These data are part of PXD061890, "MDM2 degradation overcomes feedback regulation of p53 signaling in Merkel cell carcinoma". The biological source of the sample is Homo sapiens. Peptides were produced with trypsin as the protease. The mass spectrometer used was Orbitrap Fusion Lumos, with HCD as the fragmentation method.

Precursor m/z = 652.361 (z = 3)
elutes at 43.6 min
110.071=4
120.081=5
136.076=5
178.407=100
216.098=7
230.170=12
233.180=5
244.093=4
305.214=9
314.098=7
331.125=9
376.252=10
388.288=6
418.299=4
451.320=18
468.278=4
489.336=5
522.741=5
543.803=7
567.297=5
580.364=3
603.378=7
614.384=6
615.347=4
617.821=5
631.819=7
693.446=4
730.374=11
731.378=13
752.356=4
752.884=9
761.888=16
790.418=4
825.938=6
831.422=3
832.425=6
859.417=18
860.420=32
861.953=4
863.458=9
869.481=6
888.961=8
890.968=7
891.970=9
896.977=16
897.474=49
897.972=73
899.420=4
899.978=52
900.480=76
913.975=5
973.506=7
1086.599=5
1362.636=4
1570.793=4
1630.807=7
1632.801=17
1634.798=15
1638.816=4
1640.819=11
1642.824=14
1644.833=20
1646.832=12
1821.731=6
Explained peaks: imm(H) 110.07, tag ion 305.21, b1 376.25, y1 451.32, b2 489.34, y6^2 543.80, b7^2 567.30, y2 580.36, b3 603.38, b8^2 631.82, y3 693.45, b10^2 752.88, y10^2 790.42, b5 869.48, y5 973.51, y6 1086.60
Rank 1: [TMTpro]-ALNHEIEELEK[TMTpro] with a sodium ion in place of a proton (+21.982 Da); the site is not settled (40%)
Precursor neutral mass: 1954.061 Da